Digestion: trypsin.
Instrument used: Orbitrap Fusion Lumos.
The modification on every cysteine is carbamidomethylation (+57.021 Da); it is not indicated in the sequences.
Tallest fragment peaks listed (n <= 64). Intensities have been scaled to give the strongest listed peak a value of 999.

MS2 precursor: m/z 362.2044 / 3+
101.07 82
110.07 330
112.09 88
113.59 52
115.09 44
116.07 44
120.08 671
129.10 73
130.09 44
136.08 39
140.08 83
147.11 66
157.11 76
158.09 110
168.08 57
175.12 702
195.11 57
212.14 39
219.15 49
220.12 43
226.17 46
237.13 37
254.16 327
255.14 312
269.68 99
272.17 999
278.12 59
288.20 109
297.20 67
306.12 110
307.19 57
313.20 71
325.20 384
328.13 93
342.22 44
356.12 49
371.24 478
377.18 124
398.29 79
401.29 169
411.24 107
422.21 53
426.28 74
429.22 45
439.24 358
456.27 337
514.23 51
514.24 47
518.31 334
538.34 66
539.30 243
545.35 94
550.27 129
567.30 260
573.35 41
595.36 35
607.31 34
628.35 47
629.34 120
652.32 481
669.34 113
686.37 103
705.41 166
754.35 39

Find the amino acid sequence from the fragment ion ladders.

The 3+ precursor ion, m/z 362.2044, has neutral mass 1083.591 Da.

From the C-terminus, the y series, with water plus one proton (19.018) as its origin:
y1 175.12: +156.10 = R
y2 272.17: +97.05 = P
y3 371.24: +99.07 = V
y4 518.31: +147.07 = F
End of the y ladder to MH+: 566.29 = a gap, not read here

From a start of one proton (1.007), the b ions read from the N-terminal end:
b2 254.16: +253.15 = a gap (could be P + R, in either order)
b3 325.20: +71.04 = A
b4 439.24: +114.04 = N
b5 567.30: +128.06 = Q

These singly charged ions give only part of the sequence: <gap 253.15>ANQFVPR.

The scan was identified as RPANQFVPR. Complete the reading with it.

RP accounts for the 253.15 gap (calc. 253.154).
Total: 1083.594 Da calculated, 1083.591 Da from the precursor.

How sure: 0.99
Annotation: 175.12 y1, 272.17 y2, 371.24 y3, 518.31 y4, 254.16 b2, 325.20 b3, 439.24 b4, 220.12 b4^2, 567.30 b5, 157.11 y1-H2O, 158.09 y1-NH3, 255.14 y2-NH3, 629.34 y5-NH3, 237.13 b2-NH3, 307.19 b3-H2O, 422.21 b4-NH3, 550.27 b5-NH3, 226.17 a2, 297.20 a3, 411.24 a4, 539.30 a5, 101.07 imm Q, 112.09 imm R-NH3, 120.08 imm F